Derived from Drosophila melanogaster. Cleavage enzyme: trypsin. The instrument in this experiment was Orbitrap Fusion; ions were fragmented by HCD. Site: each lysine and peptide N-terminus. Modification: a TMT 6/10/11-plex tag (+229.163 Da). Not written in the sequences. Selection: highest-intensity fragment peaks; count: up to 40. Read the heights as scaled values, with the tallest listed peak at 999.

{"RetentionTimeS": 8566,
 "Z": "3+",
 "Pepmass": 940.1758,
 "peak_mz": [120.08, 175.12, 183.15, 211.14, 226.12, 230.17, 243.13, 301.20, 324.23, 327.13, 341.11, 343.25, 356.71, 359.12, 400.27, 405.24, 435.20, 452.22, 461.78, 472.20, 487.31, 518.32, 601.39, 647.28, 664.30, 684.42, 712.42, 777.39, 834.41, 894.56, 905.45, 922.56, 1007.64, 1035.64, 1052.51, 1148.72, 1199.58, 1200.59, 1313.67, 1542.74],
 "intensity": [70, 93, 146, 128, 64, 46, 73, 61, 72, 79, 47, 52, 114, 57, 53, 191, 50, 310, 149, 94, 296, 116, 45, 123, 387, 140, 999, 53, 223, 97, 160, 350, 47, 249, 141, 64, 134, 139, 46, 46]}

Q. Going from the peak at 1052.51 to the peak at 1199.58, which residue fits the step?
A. Peak-to-peak difference 147.07; matches phenylalanine (F), residue mass 147.07.

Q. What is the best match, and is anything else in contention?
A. LGSPQPLILEGGDIFFAGLPDNYR
Conf.: good, 90%
Alternative assignments: none

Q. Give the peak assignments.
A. 120.08 [imm(F)]; 175.12 [y1]; 183.15 [int(PL-CO)]; 211.14 [int(PL)]; 226.12 [int(PQ)]; 230.17 [cleaved tag]; 243.13 [int(LE)]; 324.23 [int(PLI)]; 327.13 [int(PDN)]; 343.25 [b1]; 359.12 [int(EGGD)]; 400.27 [b2]; 435.20 [y3-NH3]; 452.22 [y3]; 487.31 [b3]; 647.28 [y5-NH3]; 664.30 [y5]; 684.42 [a5]; 712.42 [b5]; 777.39 [y6]; 834.41 [y7]; 894.56 [a7]; 905.45 [y8]; 922.56 [b7]; 1007.64 [a8]; 1035.64 [b8]; 1052.51 [y9]; 1148.72 [b9]; 1199.58 [y10]; 1200.59 [y10+i]

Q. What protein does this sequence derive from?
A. Laminin subunit alpha (LanA, Q00174), residues 3158 to 3181; it is shared, with other genes numbering 1.

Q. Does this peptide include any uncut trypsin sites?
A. Zero.

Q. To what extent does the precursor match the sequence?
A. The calculated value is m/z 940.1708, and the resulting error is +5.4 ppm.